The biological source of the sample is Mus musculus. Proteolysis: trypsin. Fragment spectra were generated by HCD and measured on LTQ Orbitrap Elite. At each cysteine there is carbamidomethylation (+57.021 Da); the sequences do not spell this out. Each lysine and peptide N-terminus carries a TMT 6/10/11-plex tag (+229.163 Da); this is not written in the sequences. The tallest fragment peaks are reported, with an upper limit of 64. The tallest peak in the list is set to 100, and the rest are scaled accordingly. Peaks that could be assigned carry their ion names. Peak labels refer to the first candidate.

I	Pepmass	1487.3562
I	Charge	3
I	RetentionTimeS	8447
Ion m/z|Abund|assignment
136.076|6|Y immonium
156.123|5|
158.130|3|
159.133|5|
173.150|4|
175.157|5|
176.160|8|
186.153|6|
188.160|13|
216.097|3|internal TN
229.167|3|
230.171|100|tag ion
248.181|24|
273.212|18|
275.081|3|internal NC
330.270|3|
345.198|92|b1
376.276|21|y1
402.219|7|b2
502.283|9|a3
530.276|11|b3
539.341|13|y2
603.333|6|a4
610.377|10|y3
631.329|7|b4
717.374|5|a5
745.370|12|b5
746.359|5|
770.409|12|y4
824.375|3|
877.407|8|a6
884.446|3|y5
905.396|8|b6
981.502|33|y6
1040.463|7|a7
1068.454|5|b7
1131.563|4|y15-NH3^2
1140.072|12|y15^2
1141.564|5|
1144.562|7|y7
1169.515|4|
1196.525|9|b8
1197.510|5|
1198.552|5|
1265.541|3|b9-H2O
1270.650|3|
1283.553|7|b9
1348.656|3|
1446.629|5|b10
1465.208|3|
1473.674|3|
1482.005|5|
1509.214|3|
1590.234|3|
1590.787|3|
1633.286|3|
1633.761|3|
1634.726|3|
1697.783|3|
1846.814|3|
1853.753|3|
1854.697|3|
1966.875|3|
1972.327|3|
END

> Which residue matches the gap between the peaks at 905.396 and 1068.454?
Peak-to-peak difference 163.058; matches tyrosine (Y), residue mass 163.063.

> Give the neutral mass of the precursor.
4459.047 Da; that is (m/z − 1.00728) times 3.

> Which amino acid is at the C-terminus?
Lysine (K)

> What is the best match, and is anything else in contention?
{"N(+0.98)GQTNCYQSYSTMSITDCRETGSSKYPNCAYK": 0.99}

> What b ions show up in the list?
b1, b2, b3, b4, b5, b6, b7, b8, b9 and b10.